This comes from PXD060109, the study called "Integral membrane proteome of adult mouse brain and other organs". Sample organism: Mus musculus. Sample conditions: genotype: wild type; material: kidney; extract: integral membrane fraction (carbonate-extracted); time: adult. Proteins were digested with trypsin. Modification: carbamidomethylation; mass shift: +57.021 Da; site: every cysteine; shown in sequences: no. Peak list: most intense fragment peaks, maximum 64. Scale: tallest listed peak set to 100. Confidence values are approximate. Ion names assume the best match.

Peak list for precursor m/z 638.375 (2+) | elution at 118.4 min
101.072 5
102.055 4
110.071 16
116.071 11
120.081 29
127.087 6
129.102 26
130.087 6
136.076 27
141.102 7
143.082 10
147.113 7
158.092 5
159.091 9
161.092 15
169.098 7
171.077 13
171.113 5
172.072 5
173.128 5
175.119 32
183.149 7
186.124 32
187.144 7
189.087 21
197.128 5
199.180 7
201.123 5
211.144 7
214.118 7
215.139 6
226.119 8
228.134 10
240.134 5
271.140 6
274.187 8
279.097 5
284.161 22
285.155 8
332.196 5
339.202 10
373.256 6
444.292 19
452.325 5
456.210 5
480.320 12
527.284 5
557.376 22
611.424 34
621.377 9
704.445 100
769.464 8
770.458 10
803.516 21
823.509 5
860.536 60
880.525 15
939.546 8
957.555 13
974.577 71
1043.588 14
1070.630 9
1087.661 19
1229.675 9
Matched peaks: y6 at 704.445, y9 at 974.577, y8 at 860.536, y1 at 175.119, immonium F at 120.081, y5 at 557.376, b3-H2O at 284.161, y7 at 803.516, b2 at 189.087, y4 at 444.292, y10 at 1087.661, a2 at 161.092, y9-NH3 at 957.555, b2-H2O at 171.077, int LN at 228.134, y10-NH3 at 1070.630, int LNG at 285.155, y2 at 274.187, int TL-CO at 187.144, int NGV at 271.140, y3 at 373.256, int TL at 215.139, int FLA at 332.196, int TL-H2O at 197.128, b5-NH3 at 456.210, y1-NH3 at 158.092, int NG at 172.072, int AV at 171.113
Candidates:
  STLNGVFLAVVR: high
Modified residues: none
Chemical formula: C58H98N16O16
Theoretical neutral mass: 1274.7347 Da
Intensity explained: 60%
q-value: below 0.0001
Protein: Solute carrier family 22 member 22 (Slc22a22, Q8R0S9)
Protein's organism: Mus musculus
Measured neutral mass: 1274.735 Da